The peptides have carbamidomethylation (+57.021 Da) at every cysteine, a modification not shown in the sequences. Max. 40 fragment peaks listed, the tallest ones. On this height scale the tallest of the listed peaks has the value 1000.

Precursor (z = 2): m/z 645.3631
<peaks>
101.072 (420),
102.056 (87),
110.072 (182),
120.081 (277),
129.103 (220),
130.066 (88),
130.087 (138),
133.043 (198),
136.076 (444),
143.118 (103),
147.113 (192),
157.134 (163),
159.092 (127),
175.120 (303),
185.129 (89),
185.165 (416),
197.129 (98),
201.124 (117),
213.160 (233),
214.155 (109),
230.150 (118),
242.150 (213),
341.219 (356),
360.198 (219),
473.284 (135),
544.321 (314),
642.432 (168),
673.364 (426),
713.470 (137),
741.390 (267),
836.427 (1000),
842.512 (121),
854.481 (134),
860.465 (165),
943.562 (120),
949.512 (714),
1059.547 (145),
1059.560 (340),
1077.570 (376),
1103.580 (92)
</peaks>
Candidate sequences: {"VLQLYEALGQR": "almost certain"}
PTMs: none | Precursor error: -1.8 ppm | Intensity explained: 66% | Backbone bonds with an ion: 8 of 10 | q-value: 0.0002 | Species: Trypanosoma brucei | Neutral mass: 1288.712 Da | Stretches of unproven order: V1-L2, G9-Q10
Peak labels: imm(Q) (101.07), imm(E) (102.06), imm(Y) (136.08), internal AL-CO (157.13), y1 (175.12), internal AL (185.13), a2 (185.17), b2 (213.16), internal LQ-CO (214.16), internal LQ (242.15), b3 (341.22), y3 (360.20), y4 (473.28), y5 (544.32), y6 (673.36), y7 (836.43), y8 (949.51), y9-H2O (1059.56), y9 (1077.57)

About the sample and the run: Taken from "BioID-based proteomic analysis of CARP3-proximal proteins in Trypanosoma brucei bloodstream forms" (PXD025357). This one is from Trypanosoma brucei. Sample details: material: cells; time: bloodstream form. Digestion: trypsin. Measured on Q Exactive. Fragment m/z values are singly charged equivalents where a charge could be assigned, and as recorded otherwise.